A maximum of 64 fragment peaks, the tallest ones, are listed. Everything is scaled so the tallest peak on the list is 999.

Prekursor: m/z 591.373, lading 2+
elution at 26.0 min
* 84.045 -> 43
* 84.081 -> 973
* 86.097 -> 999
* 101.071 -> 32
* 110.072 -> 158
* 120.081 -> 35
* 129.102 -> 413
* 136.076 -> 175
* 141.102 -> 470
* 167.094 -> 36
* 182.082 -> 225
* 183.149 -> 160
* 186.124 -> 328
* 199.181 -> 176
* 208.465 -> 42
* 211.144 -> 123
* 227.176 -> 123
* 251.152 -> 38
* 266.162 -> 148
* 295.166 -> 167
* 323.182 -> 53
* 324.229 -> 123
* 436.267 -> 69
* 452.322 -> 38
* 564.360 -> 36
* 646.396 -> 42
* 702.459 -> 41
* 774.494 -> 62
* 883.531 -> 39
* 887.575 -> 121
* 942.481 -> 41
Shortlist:
1. KIH(+57.02)KPILLY (40%)
2. K(+57.02)IHKPILLY (30%)
3. (+57.02)-KIHKPILLY (15%)
4. another sequence or form (15%)
Protein: Venom protein (A0A646QCB0)
Position in protein: 63-71
Observed mass: 1180.731 Da
Assignments, taking the likeliest candidate: 84.081: imm(K-17); 86.097: imm(L/I); 110.072: imm(H); 136.076: imm(Y); 182.082: y1; 295.166: y2; 324.229: int(PIL); 436.267: b3; 452.322: int(KPIL); 564.360: b4; 774.494: b6; 887.575: b7

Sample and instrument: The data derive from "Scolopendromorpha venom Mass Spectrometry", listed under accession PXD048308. Experimental condition: organism: Hemiscolopendra marginata; material: whole venom; extract: tryptic digest with spiked E. coli protein standards. The enzyme used for digestion was trypsin. Data acquired on Q Exactive HF.